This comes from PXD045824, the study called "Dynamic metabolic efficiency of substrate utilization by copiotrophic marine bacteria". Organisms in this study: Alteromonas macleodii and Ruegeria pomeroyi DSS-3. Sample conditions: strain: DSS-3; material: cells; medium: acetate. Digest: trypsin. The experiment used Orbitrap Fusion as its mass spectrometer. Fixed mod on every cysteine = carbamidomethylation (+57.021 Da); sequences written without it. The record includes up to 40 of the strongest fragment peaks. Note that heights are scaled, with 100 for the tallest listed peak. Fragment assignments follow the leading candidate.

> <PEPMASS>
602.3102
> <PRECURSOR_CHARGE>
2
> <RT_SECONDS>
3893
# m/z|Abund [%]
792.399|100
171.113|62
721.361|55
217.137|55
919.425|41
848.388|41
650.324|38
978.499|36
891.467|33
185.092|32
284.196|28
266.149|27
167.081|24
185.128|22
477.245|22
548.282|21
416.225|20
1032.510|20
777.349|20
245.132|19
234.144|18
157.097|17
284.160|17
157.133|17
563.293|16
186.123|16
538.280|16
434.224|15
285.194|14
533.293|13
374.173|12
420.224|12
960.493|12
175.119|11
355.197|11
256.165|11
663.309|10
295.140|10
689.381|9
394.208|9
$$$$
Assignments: 175.119: y1 +R, 416.225: y4 +GPS, 563.293: y5 +F, 650.324: y6 +S, 721.361: y7 +A, 792.399: y8 +A, 891.467: y9 +V, 978.499: y10 +S, 538.280: y11++ +P, 960.493: y10-H2O, 295.140: b4-H2O, 394.208: b5-H2O, 266.149: PSV-H2O internal, 284.160: PSV internal, 355.197: APSV internal
Ranking:
1) GAPSVAASFGPSR | confident, 99%
Mods: none
Formula: C52H82N16O17
Mass error: +1.2 ppm
Bond coverage: 9 of 12
Protein: ATP-dependent RNA helicase, DEAD/DEAH box family (SPO3833, Q5LLT8)
Protein's organism: Ruegeria pomeroyi
Residues the ladder does not order: G1-A2, G10-S12